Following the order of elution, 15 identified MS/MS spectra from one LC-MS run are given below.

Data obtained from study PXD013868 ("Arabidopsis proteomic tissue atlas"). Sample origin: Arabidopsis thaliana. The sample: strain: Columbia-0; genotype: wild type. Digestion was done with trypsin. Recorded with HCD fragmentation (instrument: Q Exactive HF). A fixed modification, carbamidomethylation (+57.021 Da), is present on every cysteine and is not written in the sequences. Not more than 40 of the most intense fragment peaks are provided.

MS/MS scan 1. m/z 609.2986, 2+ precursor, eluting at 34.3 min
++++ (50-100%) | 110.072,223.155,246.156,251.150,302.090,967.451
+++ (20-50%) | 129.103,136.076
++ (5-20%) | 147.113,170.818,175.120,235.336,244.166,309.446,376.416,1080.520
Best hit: HIYNTVEDAR
Conf.: good, 90%
Interpreted peaks: 175.120 [y1] | 246.156 [y2] | 967.451 [y8] | 1080.520 [y9] | 251.150 [b2] | 223.155 [a2] | 110.072 [Imm-H] | 136.076 [Imm-Y]

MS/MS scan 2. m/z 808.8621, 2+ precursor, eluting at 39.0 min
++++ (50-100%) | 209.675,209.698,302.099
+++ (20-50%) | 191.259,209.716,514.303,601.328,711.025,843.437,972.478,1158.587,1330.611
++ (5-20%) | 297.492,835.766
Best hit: GGGDGDSVENQSPELR
Conf.: good, 90%
Interpreted peaks: 514.303 [y4] | 601.328 [y5] | 843.437 [y7] | 972.478 [y8] | 1158.587 [y10] | 1330.611 [y12]

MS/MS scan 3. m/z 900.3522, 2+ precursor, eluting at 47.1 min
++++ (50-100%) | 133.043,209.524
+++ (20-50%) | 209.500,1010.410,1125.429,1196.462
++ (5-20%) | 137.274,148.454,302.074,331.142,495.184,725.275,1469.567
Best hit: GLCSGEADGDLETCCR
Conf.: good, 90%
Interpreted peaks: 495.184 [y3] | 725.275 [y5] | 1010.410 [y8] | 1125.429 [y9] | 1196.462 [y10] | 1469.567 [y13] | 331.142 [b3] | 133.043 [Imm-C(cam)]

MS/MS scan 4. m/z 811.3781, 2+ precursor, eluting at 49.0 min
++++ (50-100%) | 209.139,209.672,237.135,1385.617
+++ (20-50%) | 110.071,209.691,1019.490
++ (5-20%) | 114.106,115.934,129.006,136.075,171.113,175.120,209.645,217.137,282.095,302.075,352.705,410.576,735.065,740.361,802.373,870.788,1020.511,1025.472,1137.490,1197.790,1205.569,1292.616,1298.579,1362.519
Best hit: HVSSADAVDSDLSYR
Conf.: good, 90%
Interpreted peaks: 175.120 [y1] | 740.361 [y6] | 1025.472 [y9] | 1298.579 [y12] | 1385.617 [y13] | 237.135 [b2] | 209.139 [a2] | 802.373 [precursor-H2O²⁺] | 171.113 [internal-AV] | 110.071 [Imm-H] | 136.075 [Imm-Y]

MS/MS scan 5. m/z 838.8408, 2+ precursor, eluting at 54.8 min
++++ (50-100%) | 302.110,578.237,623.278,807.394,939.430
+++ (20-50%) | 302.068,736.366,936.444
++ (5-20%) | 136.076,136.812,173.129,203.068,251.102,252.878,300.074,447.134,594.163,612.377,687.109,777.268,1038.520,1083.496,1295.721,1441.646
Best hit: SDEDM[Oxidation]FEAIGNAM[Oxidation]SK
Conf.: firm, 99%
Interpreted peaks: 623.278 [y6] | 736.366 [y7] | 807.394 [y8] | 936.444 [y9] | 1083.496 [y10] | 203.068 [b2] | 447.134 [b4] | 594.163 [b5]

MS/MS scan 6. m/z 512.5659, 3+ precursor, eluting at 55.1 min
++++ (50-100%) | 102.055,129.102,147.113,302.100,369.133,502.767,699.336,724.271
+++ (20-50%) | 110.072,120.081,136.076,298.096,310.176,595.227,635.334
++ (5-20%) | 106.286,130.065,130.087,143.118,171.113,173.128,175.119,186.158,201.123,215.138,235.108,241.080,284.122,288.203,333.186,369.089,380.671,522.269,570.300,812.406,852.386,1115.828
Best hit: CHAPEEIEM[Oxidation]IYK
Conf.: firm, 99%
Interpreted peaks: 147.113 [y1] | 310.176 [y2] | 570.300 [y4] | 699.336 [y5] | 298.096 [b2] | 369.133 [b3] | 595.227 [b5] | 724.271 [b6] | 129.102 [y1-H2O] | 130.087 [y1-NH3] | 102.055 [Imm-E] | 110.072 [Imm-H] | 136.076 [Imm-Y]

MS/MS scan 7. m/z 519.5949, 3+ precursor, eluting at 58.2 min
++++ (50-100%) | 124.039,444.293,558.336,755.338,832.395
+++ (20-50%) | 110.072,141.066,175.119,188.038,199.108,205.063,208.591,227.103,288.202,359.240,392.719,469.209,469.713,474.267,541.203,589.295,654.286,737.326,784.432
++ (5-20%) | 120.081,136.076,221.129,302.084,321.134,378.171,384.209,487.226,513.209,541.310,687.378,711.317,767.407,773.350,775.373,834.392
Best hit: EEYHLTPENGVLR
Conf.: firm, 99%
Interpreted peaks: 175.119 [y1] | 288.202 [y2] | 444.293 [y4] | 558.336 [y5] | 687.378 [y6] | 784.432 [y7] | 392.719 [y7²⁺] | 773.350 [b6] | 541.310 [y5-NH3] | 767.407 [y7-NH3] | 384.209 [y7-NH3²⁺] | 541.203 [b4-H2O] | 654.286 [b5-H2O] | 755.338 [b6-H2O] | 378.171 [b6-H2O²⁺] | 199.108 [internal-TP] | 227.103 [internal-PE] | 110.072 [Imm-H] | 136.076 [Imm-Y]
Likely also present: GM[Oxidation]GWDDLAR (2+), giving 205.063 [b2] | 359.240 [y3] | 474.267 [y4] | 589.295 [y5] | 775.373 [y6] | 832.395 [y7]

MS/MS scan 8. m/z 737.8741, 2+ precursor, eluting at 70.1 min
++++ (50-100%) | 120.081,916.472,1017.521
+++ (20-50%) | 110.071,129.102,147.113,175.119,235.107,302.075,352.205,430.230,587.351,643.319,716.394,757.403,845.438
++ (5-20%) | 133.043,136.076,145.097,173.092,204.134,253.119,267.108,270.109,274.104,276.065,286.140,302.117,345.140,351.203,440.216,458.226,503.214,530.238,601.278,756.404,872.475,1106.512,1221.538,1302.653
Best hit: ATDGLTAEEGELIR
Conf.: firm, 99%
Interpreted peaks: 175.119 [y1] | 587.351 [y5] | 716.394 [y6] | 845.438 [y7] | 916.472 [y8] | 1017.521 [y9] | 1302.653 [y12] | 173.092 [b2] | 345.140 [b4] | 458.226 [b5] | 643.319 [y12-NH3²⁺] | 270.109 [b3-H2O] | 440.216 [b5-H2O] | 145.097 [a2] | 430.230 [a5] | 274.104 [internal-TDG] | 286.140 [internal-DGL]

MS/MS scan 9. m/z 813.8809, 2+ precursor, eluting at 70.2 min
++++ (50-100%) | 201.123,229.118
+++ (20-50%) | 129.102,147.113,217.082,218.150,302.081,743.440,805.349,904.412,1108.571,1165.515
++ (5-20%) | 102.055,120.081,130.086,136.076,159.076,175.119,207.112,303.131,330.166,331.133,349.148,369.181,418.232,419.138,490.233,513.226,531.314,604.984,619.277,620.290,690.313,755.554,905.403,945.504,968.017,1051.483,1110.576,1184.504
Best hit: FSNLNFVDAENSNR
Conf.: firm, 99%
Interpreted peaks: 175.119 [y1] | 490.233 [y4] | 619.277 [y5] | 690.313 [y6] | 805.349 [y7] | 904.412 [y8] | 1051.483 [y9] | 1165.515 [y10] | 349.148 [b3] | 207.112 [a2] | 102.055 [Imm-E] | 120.081 [Imm-F]

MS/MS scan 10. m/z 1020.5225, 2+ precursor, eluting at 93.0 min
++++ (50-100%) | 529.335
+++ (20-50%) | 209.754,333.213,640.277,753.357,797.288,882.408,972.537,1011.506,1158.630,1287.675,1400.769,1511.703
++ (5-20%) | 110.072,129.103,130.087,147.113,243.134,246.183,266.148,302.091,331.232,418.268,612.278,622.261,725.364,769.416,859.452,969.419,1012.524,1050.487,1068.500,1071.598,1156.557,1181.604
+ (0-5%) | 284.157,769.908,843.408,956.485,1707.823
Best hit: ELMEHLESVLTNDPVSVK
Conf.: firm, 99%
Interpreted peaks: 147.113 [y1] | 246.183 [y2] | 333.213 [y3] | 529.335 [y5] | 859.452 [y8] | 972.537 [y9] | 1071.598 [y10] | 1158.630 [y11] | 1287.675 [y12] | 1400.769 [y13] | 769.416 [y14²⁺] | 243.134 [b2] | 640.277 [b5] | 753.357 [b6] | 882.408 [b7] | 1068.500 [b9] | 1511.703 [b13] | 1707.823 [b15] | 129.103 [y1-H2O] | 130.087 [y1-NH3] | 622.261 [b5-H2O] | 1050.487 [b9-H2O] | 612.278 [a5] | 725.364 [a6] | 1011.506 [precursor-H2O²⁺] | 110.072 [Imm-H]

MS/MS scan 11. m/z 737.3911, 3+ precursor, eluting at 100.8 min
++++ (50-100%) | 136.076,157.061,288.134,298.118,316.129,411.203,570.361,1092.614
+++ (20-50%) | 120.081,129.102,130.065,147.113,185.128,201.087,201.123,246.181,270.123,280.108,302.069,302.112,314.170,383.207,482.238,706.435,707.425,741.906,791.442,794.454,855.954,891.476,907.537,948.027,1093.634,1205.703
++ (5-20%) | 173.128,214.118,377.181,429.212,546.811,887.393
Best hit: EWLAEVNYLGQLSHPNLVK
Conf.: firm, 99%
Interpreted peaks: 147.113 [y1] | 246.181 [y2] | 570.361 [y5] | 707.425 [y6] | 794.454 [y7] | 907.537 [y8] | 1092.614 [y10] | 546.811 [y10²⁺] | 1205.703 [y11] | 741.906 [y13²⁺] | 791.442 [y14²⁺] | 855.954 [y15²⁺] | 891.476 [y16²⁺] | 948.027 [y17²⁺] | 316.129 [b2] | 429.212 [b3] | 129.102 [y1-H2O] | 298.118 [b2-H2O] | 411.203 [b3-H2O] | 482.238 [b4-H2O] | 288.134 [a2] | 173.128 [internal-LS-CO] | 185.128 [internal-LA] | 201.087 [internal-AE] | 201.123 [internal-LS] | 214.118 [internal-VN] | 314.170 [internal-LAE] | 377.181 [internal-VNY] | 136.076 [Imm-Y]

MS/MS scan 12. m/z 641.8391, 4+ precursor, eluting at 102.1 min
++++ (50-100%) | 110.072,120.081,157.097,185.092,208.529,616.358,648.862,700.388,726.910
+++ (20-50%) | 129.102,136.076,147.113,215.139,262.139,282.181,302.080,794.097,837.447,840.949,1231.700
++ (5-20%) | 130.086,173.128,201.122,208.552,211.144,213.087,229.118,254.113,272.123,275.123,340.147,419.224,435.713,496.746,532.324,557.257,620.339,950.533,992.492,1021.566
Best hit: SPSLDYSHFVSLPLAIHPELVDK
Conf.: good, 90%
Interpreted peaks: 147.113 [y1] | 262.139 [y2] | 700.388 [y6] | 837.447 [y7] | 419.224 [y7²⁺] | 950.533 [y8] | 1021.566 [y9] | 1231.700 [y11] | 616.358 [y11²⁺] | 794.097 [y21³⁺] | 185.092 [b2] | 272.123 [b3] | 129.102 [y1-H2O] | 130.086 [y1-NH3] | 254.113 [b3-H2O] | 157.097 [a2] | 173.128 [internal-SL-CO] | 201.122 [internal-SL] | 211.144 [internal-LP] | 229.118 [internal-LD] | 282.181 [internal-PLA] | 532.324 [internal-PLAIH] | 110.072 [Imm-H] | 120.081 [Imm-F] | 136.076 [Imm-Y]

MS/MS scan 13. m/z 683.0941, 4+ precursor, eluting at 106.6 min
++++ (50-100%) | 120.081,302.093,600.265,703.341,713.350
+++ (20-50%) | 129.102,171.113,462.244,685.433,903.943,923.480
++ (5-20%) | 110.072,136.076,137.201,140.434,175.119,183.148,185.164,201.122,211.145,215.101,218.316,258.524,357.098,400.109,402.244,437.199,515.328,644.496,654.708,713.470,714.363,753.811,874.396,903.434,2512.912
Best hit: VAVFSQHHVDGLDLSSNPLLYMMR
Conf.: good, 90%
Interpreted peaks: 175.119 [y1] | 437.199 [y3] | 600.265 [y4] | 713.350 [y5] | 923.480 [y7] | 462.244 [y7²⁺] | 171.113 [b2] | 703.341 [b13²⁺] | 903.943 [b17²⁺] | 903.434 [y16-H2O²⁺] | 183.148 [internal-PL-CO] | 201.122 [internal-LS] | 211.145 [internal-PL] | 215.101 [internal-VD] | 110.072 [Imm-H] | 120.081 [Imm-F] | 136.076 [Imm-Y]

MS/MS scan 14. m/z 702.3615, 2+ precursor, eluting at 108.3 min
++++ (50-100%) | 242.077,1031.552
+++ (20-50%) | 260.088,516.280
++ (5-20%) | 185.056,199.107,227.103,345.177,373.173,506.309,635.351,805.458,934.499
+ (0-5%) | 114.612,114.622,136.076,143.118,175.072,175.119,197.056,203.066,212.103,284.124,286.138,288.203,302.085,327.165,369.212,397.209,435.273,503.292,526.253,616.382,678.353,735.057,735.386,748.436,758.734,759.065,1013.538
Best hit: DSGLPEGIEAFLR
Conf.: firm, 99%
Interpreted peaks: 175.119 [y1] | 288.203 [y2] | 435.273 [y3] | 506.309 [y4] | 635.351 [y5] | 748.436 [y6] | 805.458 [y7] | 934.499 [y8] | 1031.552 [y9] | 516.280 [y9²⁺] | 203.066 [b2] | 260.088 [b3] | 373.173 [b4] | 1013.538 [y9-H2O] | 185.056 [b2-H2O] | 242.077 [b3-H2O] | 175.072 [a2] | 345.177 [a4] | 199.107 [internal-PE-CO] | 227.103 [internal-PE] | 284.124 [internal-PEG] | 397.209 [internal-GLPE] | 526.253 [internal-PEGIE]

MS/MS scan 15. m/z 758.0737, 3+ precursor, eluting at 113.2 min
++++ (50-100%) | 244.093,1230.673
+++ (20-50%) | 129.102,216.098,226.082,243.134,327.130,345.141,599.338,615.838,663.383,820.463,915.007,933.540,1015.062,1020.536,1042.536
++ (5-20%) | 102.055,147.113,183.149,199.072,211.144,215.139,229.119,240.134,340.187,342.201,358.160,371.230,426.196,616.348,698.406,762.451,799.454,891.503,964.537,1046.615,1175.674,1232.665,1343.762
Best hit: NETVDLEKIPIEEVFQQLK
Conf.: firm, 99%
Interpreted peaks: 147.113 [y1] | 663.383 [y5] | 762.451 [y6] | 1020.536 [y8] | 1230.673 [y10] | 615.838 [y10²⁺] | 1343.762 [y11] | 915.007 [y15²⁺] | 964.537 [y16²⁺] | 1015.062 [y17²⁺] | 244.093 [b2] | 345.141 [b3] | 1042.536 [b9] | 129.102 [y1-H2O] | 371.230 [y3-NH3] | 226.082 [b2-H2O] | 327.130 [b3-H2O] | 426.196 [b4-H2O] | 216.098 [a2] | 183.149 [internal-IP-CO] | 211.144 [internal-IP] | 215.139 [internal-LE-CO] | 229.119 [internal-DL] | 243.134 [internal-LE] | 340.187 [internal-PIE] | 358.160 [internal-DLE] | 102.055 [Imm-E]